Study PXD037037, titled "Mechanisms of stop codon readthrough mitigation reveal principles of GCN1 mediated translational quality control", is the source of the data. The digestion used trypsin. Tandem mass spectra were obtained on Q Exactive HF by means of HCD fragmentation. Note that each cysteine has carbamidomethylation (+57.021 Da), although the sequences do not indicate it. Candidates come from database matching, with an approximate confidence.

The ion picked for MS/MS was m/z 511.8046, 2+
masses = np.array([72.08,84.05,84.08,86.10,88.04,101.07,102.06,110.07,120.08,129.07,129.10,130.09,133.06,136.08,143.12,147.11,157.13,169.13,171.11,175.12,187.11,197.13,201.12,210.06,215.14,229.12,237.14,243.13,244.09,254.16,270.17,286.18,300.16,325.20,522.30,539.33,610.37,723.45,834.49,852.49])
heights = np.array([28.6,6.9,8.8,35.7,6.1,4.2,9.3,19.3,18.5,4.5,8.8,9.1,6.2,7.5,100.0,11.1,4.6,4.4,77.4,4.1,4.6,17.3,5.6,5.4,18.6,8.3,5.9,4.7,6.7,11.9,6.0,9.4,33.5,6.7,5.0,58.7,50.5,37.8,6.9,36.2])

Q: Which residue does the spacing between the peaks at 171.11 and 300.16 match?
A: They sit 129.05 apart, and that matches glutamate (E) (residue mass 129.04).

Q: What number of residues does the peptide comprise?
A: It contains 10 residues.

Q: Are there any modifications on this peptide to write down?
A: Nope.

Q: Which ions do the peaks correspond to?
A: 72.08 -> imm(V), 84.05 -> imm(E-H2O), 86.10 -> imm(L/I), 102.06 -> imm(E), 143.12 -> a2, 169.13 -> int PV-CO, 171.11 -> b2, 197.13 -> int PV, 201.12 -> int VE-CO, 215.14 -> int EI-CO, 229.12 -> int VE, 243.13 -> int EI, 254.16 -> int PR, 270.17 -> y5^2+, 286.18 -> y3, 300.16 -> b3, 522.30 -> y5-NH3, 539.33 -> y5, 610.37 -> y6, 723.45 -> y7, 834.49 -> b8, 852.49 -> y8

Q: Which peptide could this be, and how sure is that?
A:
* AVEIAPRPVA | 99%

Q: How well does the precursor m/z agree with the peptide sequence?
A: By calculation the m/z is 511.8033, which means an error of +2.6 ppm.

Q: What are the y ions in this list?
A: y3, y5, y6, y7 and y8.